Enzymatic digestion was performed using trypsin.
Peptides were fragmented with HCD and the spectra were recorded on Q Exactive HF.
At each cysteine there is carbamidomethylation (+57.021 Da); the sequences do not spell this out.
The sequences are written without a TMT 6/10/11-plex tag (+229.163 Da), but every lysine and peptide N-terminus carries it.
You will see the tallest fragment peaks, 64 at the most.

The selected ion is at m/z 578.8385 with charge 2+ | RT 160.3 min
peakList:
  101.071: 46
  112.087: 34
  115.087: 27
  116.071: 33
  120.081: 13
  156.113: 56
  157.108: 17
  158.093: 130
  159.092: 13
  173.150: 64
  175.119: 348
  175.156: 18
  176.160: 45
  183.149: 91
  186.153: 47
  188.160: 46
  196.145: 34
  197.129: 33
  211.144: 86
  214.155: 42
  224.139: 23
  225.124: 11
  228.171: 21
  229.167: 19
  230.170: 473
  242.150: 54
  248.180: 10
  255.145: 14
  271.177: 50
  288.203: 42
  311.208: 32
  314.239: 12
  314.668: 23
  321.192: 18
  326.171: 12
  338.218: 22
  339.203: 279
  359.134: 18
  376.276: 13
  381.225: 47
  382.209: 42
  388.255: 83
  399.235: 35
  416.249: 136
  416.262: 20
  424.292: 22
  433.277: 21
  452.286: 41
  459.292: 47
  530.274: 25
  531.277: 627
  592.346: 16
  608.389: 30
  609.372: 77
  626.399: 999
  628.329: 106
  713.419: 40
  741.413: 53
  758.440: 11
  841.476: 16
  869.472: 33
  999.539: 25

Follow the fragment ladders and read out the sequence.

For the precursor at m/z 578.8385 in charge state 2+, the neutral mass is 1155.662 Da.

For the y series, read from the C-terminus and start from water plus a proton (19.018):
y1 175.119: +156.101 = R
y2 288.203: +113.084 = L/I
y3 416.262: +128.059 = Q
y5 626.399: +210.137 = a gap that fits L/I + P (order open)
The last y ion falls 530.27 short of MH+, which corresponds to a gap that fits D + W, after taking off the terminal +229.16 (order open)

b series, read from the N-terminus, beginning at a proton (1.007):
b1 416.249: +415.242 = W with the terminal +229.16
b2 531.277: +115.028 = D
b3 628.329: +97.052 = P
b4 741.413: +113.084 = L/I
b5 869.472: +128.059 = Q
Step from the last b ion to MH+ less water: 269.19 = a gap that fits L/I + R (order open)

For the matched peptide, WDPLQIR, the calculated mass is 1155.660 Da. The steps do not tell L from I, so the letters chosen there are not shown by the ladders.

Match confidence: firm, 99%
Assignments: 175.119 y1, 288.203 y2, 416.262 y3, 626.399 y5, 416.249 b1, 531.277 b2, 628.329 b3, 741.413 b4, 869.472 b5, 157.108 y1-H2O, 158.093 y1-NH3, 271.177 y2-NH3, 399.235 y3-NH3, 609.372 y5-NH3, 388.255 a1, 713.419 a4, 841.476 a5, 183.149 PL-CO internal, 211.144 PL internal, 214.155 LQ-CO internal, 242.150 LQ internal, 326.171 DPL internal, 339.203 PLQ internal, 452.286 PLQI internal, 101.071 imm. Q, 112.087 imm. R-NH3, 159.092 imm. W, 230.170 whole tag